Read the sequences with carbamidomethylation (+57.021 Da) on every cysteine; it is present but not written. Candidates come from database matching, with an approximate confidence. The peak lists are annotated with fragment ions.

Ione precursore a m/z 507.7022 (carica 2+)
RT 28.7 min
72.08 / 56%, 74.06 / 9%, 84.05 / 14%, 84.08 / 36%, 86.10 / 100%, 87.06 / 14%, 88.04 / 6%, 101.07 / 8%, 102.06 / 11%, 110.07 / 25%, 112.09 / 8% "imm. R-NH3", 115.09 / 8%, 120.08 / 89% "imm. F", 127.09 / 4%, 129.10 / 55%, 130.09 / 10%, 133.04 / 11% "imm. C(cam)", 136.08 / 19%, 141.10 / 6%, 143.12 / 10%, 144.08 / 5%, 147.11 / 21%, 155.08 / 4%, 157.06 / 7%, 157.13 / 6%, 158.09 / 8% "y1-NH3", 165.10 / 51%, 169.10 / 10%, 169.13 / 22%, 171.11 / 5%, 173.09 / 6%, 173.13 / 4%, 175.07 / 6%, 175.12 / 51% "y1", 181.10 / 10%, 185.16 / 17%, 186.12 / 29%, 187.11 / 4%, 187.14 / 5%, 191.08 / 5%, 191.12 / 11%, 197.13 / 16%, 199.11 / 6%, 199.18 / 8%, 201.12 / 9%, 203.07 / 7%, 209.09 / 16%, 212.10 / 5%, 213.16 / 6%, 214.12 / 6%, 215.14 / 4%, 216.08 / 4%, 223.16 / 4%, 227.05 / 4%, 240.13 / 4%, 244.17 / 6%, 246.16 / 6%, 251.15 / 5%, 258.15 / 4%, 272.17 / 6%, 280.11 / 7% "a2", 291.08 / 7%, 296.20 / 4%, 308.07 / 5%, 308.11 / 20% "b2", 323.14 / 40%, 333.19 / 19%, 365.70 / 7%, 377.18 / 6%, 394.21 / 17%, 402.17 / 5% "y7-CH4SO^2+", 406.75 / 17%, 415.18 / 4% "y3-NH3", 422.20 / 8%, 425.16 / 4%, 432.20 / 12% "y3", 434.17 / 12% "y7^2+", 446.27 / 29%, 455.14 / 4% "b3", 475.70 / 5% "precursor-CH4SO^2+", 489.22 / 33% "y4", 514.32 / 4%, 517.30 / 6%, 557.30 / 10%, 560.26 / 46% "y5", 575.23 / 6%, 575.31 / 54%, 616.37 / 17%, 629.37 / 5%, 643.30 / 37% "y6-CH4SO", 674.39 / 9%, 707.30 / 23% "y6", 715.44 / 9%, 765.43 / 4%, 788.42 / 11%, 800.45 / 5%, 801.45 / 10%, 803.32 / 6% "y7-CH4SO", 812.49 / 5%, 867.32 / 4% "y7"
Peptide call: FCM(ox)AGPCR (confidence 99%)
Mods: oxidation on M3
Elemental formula: C40H63N13O12S3
Calculated mass: 1013.3881 Da
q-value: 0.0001
Residues whose order the peaks leave open: P6-C7

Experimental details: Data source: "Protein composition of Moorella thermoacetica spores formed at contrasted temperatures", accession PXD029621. This sample is of Moorella thermoacetica ATCC 39073 origin. The sample: strain: ATCC 39073; material: spores; treatment: sporulation at 55 °C; medium: meat liver agar; extract: total spore protein extract. Protease used: trypsin. Mass spectrometer: Exactive Plus. Fragmentation method: HCD.